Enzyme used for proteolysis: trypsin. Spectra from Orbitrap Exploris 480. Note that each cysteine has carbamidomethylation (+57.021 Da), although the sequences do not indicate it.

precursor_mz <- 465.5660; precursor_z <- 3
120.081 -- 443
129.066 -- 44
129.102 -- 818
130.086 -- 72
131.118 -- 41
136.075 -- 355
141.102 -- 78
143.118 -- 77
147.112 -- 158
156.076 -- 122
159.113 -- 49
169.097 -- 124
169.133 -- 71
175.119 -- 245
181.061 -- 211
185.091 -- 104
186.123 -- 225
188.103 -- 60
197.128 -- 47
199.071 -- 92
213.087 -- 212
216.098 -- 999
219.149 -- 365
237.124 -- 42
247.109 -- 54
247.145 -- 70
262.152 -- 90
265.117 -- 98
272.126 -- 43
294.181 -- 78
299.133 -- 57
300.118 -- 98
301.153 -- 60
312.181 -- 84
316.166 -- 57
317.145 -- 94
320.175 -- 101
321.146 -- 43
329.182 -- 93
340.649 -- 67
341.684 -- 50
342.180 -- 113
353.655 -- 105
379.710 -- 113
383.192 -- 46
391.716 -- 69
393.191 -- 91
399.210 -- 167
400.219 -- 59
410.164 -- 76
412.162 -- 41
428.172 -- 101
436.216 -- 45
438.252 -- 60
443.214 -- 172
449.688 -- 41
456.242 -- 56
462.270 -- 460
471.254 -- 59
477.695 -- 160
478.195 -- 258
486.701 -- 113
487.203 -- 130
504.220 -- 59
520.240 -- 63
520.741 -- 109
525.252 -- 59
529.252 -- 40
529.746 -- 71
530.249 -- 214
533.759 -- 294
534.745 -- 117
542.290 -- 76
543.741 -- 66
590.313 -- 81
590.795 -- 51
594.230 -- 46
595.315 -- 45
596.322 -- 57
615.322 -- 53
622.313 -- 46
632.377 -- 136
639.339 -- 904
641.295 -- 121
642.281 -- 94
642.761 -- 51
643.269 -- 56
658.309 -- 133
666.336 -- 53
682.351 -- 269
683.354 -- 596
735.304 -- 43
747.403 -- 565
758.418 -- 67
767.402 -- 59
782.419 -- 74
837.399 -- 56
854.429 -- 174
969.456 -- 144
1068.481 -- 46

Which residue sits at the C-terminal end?
It is arginine (R).

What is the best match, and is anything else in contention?
1. SQLPDSQPVMHR [99%]

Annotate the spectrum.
[(175.12, "y1"), (188.10, "a2"), (199.07, "b2-NH3"), (216.10, "b2"), (300.12, "int PDS"), (312.18, "y2"), (320.18, "y5²⁺"), (329.18, "b3"), (443.21, "y3"), (533.76, "y9²⁺"), (542.29, "y4"), (622.31, "y5-NH3"), (639.34, "y5"), (767.40, "y6"), (837.40, "y7-NH3"), (854.43, "y7"), (969.46, "y8")]

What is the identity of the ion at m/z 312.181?
The peak at m/z 312.181 is y2: the last 2 residues (HR), charge 1+.

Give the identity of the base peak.
m/z 216.098 represents b2, namely the first 2 residues (SQ), charge 1+.